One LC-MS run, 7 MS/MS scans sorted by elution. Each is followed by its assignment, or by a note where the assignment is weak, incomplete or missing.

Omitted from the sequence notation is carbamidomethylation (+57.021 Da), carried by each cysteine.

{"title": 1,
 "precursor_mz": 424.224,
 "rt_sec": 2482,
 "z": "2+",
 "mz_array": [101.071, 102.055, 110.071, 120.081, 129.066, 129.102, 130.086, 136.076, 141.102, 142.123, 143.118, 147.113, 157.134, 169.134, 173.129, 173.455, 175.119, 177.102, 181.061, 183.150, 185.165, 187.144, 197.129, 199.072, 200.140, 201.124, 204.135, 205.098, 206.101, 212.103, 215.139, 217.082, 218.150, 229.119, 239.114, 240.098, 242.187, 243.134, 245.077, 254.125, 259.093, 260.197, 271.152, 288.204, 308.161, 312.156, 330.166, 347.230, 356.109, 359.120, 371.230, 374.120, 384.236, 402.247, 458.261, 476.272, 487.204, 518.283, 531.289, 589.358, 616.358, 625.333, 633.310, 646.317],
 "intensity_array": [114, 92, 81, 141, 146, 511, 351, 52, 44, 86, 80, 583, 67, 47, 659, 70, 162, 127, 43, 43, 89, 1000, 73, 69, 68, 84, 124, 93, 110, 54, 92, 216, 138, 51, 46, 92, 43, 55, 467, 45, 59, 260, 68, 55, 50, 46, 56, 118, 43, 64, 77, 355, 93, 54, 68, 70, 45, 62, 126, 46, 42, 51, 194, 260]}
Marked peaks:
  147.113 y1 +K
  260.197 y2 +I
  518.283 y4 +EE
  633.310 y5 +D
  215.139 b2 +TI
  330.166 b3 +D
  129.102 y1-H2O
  130.086 y1-NH3
  242.187 y2-H2O
  371.230 y3-H2O
  197.129 b2-H2O
  312.156 b3-H2O
  187.144 a2
  356.109 DEE-H2O internal
  374.120 DEE internal
  487.204 IDEE internal
  102.055 imm(E)
Best hit: TIDEEIK [0.75]; alternatively DTLEELK [0.15]
Neutral mass: 846.433 Da

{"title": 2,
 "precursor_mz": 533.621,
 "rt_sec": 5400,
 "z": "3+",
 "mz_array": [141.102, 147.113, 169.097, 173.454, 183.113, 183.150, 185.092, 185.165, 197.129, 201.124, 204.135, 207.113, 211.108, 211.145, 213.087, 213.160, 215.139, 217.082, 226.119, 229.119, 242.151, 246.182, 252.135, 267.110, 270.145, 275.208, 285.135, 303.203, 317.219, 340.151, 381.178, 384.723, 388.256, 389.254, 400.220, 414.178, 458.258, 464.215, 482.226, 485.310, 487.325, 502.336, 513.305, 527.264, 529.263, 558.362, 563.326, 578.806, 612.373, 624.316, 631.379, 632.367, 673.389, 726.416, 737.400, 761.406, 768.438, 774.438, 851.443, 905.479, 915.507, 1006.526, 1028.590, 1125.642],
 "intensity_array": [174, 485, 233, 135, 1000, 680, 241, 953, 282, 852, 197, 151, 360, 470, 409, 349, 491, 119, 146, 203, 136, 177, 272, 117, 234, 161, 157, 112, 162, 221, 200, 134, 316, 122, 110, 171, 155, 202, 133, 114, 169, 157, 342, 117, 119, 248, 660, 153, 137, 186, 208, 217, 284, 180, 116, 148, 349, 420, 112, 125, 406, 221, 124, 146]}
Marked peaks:
  147.113 y1 +K
  246.182 y2 +V
  317.219 y3 +A
  388.256 y4 +A
  487.325 y5 +V
  558.362 y6 +A
  673.389 y7 +D
  774.438 y8 +T
  905.479 y9 +M
  1006.526 y10 +T
  213.160 b2 +IV
  578.806 y12-H2O++
  185.165 a2
  242.151 AVA internal
  252.135 PAT-H2O internal
  270.145 PAT internal
  381.178 PDPA internal
  482.226 PDPAT internal
Best hit: IVPDPATMTDAVAAVK [0.99]
Matched intensity: 30% | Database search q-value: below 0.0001 | Organism: Fusobacterium nucleatum | Neutral mass: 1597.841 Da
Probable second peptide in the scan: EVEIPLFHELNKK/3 at m/z 532.63, with b2 229.119, y2 275.208, y3 389.254, y4 502.336, y5 631.379, y6 768.438, y7 915.507, y8 1028.590, y9 1125.642

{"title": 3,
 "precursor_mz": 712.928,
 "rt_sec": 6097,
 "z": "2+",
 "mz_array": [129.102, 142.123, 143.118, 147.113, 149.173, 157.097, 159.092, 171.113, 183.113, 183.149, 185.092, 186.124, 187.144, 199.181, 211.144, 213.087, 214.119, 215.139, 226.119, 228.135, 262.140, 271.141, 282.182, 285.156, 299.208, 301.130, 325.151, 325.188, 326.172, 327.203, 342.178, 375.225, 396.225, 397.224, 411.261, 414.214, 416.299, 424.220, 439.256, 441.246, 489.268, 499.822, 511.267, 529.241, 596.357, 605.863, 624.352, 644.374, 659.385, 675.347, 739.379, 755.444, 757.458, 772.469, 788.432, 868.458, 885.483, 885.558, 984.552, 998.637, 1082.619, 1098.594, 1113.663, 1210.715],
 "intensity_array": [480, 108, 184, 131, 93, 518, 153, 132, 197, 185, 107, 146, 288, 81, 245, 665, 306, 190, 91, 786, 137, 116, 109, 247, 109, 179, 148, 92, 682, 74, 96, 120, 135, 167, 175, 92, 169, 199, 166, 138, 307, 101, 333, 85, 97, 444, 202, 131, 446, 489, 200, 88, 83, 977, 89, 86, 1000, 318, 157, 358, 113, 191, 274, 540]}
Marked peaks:
  147.113 y1 +K
  416.299 y3 +LR
  659.385 y5 +NE
  772.469 y6 +L
  885.558 y7 +I
  998.637 y8 +L
  499.822 y8++
  1113.663 y9 +D
  1210.715 y10 +P
  605.863 y10++
  215.139 b2 +LT
  129.102 y1-H2O
  755.444 y6-NH3
  187.144 a2
  326.172 PDL internal
  439.256 PDLI internal
Best hit: LTPDLILNELRK [0.99]
Matched intensity: 36% | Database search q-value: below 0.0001 | Organism: Fusobacterium nucleatum | Neutral mass: 1423.841 Da
Probable second peptide in the scan: GVAVNVPIWNLDK/2 at m/z 712.90, with b2 157.097, b3 228.135, y2 262.140, b4 327.203, y3 375.225, b5 441.246, y4 489.268, y5 675.347, y6 788.432, y7 885.483, y8 984.552, y9 1098.594

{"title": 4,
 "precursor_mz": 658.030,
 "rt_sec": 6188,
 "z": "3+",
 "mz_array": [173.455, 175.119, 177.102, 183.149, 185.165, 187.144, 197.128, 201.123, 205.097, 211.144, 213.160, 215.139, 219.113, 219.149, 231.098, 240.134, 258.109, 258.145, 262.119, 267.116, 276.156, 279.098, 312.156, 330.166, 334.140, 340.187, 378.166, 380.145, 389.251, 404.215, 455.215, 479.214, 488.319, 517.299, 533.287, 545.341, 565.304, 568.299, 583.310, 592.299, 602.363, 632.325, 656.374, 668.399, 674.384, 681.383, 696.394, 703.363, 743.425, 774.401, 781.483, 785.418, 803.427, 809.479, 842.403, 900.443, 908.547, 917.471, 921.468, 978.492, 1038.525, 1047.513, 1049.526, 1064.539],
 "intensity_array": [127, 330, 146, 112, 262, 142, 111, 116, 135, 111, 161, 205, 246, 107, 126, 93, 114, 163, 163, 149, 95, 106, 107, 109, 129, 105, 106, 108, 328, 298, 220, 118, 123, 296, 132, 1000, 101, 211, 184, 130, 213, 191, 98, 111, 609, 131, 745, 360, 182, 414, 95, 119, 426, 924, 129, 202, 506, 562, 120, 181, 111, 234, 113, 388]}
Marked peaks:
  175.119 y1 +R
  389.251 y3 +TI
  488.319 y4 +V
  545.341 y5 +G
  674.384 y6 +E
  803.427 y7 +E
  917.471 y8 +N
  1064.539 y9 +F
  583.310 b5
  696.394 b6 +I
  809.479 b7 +I
  908.547 b8 +V
  656.374 y6-H2O
  785.418 y7-H2O
  900.443 y8-NH3
  1047.513 y9-NH3
  565.304 b5-H2O
  340.187 b6-NH3++
  668.399 a6
  781.483 a7
  183.149 PL-CO internal
  185.165 IV-CO internal
  187.144 TI-CO internal
  197.128 TI-H2O internal
  201.123 VT internal
  211.144 PL internal
  213.160 IV internal
  215.139 TI internal
  240.134 GVT-H2O internal
  258.145 GVT internal
  262.119 FN internal
  455.215 PLED internal
  568.299 PLEDI internal
  681.383 PLEDII internal
Best hit: KPLEDIIVFNEEGVTIR [0.99]
Matched intensity: 66% | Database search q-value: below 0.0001 | Organism: Fusobacterium nucleatum | Neutral mass: 1971.068 Da

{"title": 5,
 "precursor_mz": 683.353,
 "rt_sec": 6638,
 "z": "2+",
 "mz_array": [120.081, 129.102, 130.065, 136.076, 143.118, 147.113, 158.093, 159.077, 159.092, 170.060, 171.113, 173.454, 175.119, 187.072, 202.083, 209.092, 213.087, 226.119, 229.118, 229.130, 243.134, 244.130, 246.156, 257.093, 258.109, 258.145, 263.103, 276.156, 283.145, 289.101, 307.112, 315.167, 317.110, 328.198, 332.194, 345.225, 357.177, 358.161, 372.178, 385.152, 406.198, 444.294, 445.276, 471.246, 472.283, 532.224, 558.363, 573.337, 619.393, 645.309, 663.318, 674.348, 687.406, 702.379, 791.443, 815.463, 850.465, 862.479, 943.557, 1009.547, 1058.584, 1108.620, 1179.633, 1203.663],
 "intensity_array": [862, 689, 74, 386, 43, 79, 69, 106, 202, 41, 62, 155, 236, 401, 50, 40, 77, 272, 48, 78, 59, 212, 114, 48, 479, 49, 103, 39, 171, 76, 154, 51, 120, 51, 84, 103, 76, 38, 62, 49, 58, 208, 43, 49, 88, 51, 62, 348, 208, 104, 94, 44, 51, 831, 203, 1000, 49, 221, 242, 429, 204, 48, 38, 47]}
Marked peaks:
  147.113 y1 +K
  332.194 y3 +NA
  445.276 y4 +L
  558.363 y5 +L
  687.406 y6 +E
  850.465 y7 +Y
  1179.633 y10 +SEL
  129.102 y1-H2O
  315.167 y3-NH3
  385.152 b3-H2O
  674.348 p-H2O++
  136.076 imm(Y)
  159.092 imm(W)
Best hit: WSELYELLNAK [0.90]
Matched intensity: 17% | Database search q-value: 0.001 | Organism: Fusobacterium nucleatum | Neutral mass: 1364.691 Da

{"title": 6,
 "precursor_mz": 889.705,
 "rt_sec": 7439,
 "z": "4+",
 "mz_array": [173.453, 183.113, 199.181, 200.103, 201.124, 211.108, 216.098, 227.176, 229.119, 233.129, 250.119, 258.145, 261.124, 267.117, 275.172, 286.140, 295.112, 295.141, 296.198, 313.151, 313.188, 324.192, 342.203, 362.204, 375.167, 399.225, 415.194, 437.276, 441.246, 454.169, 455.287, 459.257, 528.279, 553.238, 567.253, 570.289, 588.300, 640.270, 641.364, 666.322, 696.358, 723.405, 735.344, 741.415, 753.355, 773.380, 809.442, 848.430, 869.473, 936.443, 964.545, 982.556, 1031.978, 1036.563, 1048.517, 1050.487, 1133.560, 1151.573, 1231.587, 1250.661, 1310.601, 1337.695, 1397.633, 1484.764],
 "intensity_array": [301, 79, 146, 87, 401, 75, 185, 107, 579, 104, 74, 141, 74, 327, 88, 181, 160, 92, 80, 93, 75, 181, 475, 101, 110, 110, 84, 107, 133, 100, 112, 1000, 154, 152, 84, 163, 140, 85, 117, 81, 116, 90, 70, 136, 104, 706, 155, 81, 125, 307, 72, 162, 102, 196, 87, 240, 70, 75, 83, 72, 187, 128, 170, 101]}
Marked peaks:
  275.172 y2 +QK
  362.204 y3 +S
  459.257 y4 +P
  588.300 y5 +E
  773.380 y7 +GQ
  936.443 y8 +Y
  1050.487 y9 +N
  1310.601 y11 +PY
  1397.633 y12 +S
  1031.978 y19++
  229.119 b2 +EV
  342.203 b3 +I
  455.287 b4 +I
  741.415 b7 +SQA
  869.473 b8 +Q
  982.556 b9 +L
  1484.764 b28++
  258.145 y2-NH3
  441.246 y4-H2O
  570.289 y5-H2O
  286.140 y5-NH3++
  211.108 b2-H2O
  324.192 b3-H2O
  437.276 b4-H2O
  723.405 b7-H2O
  964.545 b9-H2O
  1250.661 b12-NH3
  201.124 a2
  199.181 II-CO internal
  200.103 QA internal
  216.098 SQ internal
  227.176 II internal
  233.129 PY-CO internal
  261.124 PY internal
  295.141 PSQ-H2O internal
  313.151 PSQ internal
  313.188 AQL internal
  375.167 PYN internal
  399.225 LIDG internal
  415.194 SQAQ internal
Best hit: EVIISQAQLIDGLILSGGHDVSPYNYGQEPSQK [0.99]
Matched intensity: 72% | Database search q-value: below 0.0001 | Organism: Fusobacterium nucleatum | Neutral mass: 3554.791 Da

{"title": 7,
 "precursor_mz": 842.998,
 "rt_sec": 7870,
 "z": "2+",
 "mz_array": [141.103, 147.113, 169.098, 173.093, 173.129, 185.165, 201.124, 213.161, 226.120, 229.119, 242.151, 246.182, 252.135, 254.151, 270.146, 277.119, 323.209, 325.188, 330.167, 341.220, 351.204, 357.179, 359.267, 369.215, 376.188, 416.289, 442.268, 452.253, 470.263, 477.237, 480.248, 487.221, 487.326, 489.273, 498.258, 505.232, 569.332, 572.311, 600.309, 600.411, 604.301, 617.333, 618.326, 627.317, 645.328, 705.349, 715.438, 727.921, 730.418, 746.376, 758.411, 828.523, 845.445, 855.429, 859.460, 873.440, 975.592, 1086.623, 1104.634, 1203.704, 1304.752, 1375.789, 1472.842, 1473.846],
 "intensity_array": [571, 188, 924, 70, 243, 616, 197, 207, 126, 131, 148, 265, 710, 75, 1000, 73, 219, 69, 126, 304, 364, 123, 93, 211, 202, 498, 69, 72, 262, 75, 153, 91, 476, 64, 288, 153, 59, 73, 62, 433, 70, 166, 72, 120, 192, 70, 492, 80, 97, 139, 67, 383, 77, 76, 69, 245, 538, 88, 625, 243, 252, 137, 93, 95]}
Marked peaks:
  147.113 y1 +K
  246.182 y2 +V
  359.267 y3 +L
  416.289 y4 +G
  487.326 y5 +A
  600.411 y6 +I
  715.438 y7 +D
  828.523 y8 +I
  975.592 y9 +F
  1104.634 y10 +E
  1203.704 y11 +V
  1304.752 y12 +T
  1375.789 y13 +A
  1472.842 y14 +P
  213.161 b2 +IV
  1086.623 y10-H2O
  727.921 y14-H2O++
  185.165 a2
  242.151 IAG internal
  252.135 PAT-H2O internal
  270.146 PAT internal
  330.167 TVE internal
  341.220 AGLV internal
  357.179 DIAG internal
  369.215 VPAT internal
  376.188 VEF internal
  477.237 TVEF internal
  489.273 VEFI internal
  498.258 PATVE internal
  505.232 EFID internal
  645.328 PATVEF internal
  1473.846 y14 iso1
Best hit: IVPATVEFIDIAGLVK [0.99]
Matched intensity: 65% | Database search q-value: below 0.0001 | Organism: Fusobacterium nucleatum | Neutral mass: 1683.981 Da

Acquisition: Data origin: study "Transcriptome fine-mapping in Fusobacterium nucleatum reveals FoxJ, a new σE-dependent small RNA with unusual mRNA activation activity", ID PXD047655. The sample was taken from Fusobacterium nucleatum subsp. nucleatum ATCC 23726. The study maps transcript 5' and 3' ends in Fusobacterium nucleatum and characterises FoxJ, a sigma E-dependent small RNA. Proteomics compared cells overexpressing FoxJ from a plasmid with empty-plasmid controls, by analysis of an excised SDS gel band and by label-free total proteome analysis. Recorded for this sample: strain: ATCC 23726; material: cells; genome: NZ_CP028109.1. Proteins were subjected to digestion with trypsin. Spectra from Orbitrap Fusion, fragmentation method HCD.